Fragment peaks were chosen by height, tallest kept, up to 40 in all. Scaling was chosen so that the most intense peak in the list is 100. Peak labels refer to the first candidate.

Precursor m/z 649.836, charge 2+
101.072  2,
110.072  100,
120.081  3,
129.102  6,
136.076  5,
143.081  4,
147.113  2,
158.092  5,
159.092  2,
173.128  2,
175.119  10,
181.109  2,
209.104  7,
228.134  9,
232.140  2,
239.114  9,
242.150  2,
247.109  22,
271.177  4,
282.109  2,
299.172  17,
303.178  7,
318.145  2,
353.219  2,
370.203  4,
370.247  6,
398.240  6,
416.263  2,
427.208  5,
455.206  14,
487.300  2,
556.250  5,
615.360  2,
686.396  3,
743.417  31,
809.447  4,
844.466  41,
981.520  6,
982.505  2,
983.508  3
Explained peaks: y1 +R at 175.119; y2 +G at 232.140; y3 +A at 303.178; y4 +I at 416.263; y5 +A at 487.300; y6 +Q at 615.360; y7 +A at 686.396; y8 +G at 743.417; y9 +T at 844.466; y10 +H at 981.520; b2 +(+27.99)-FA at 247.109; b3 +A at 318.145; b4 +H at 455.206; b5 +T at 556.250; y1-NH3 at 158.092; a4 at 427.208; internal AA at 143.081; internal AH-CO at 181.109; internal AH at 209.104; internal HT at 239.114; internal IAG at 242.150; imm Q at 101.072; imm H at 110.072; imm F at 120.081
Sequence: (+27.99)-FAAHTGAQAIAGR (good, 90%)
Calculated monoisotopic mass: 1297.6527 Da
Explained intensity: 79%
Bond coverage: 11 of 12
Organism: Sordaria macrospora
Order not shown by the fragments: F1-A2

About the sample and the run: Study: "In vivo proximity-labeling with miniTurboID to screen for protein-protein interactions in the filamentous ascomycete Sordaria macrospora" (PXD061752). The sample comes from Sordaria macrospora. Recorded for this sample: material: mycelium, biotin affinity-enriched proteins; medium: Biomalt maize medium. Enzyme: trypsin. The spectra were recorded on Q Exactive HF. Note that fragments of known charge are reported as if singly charged.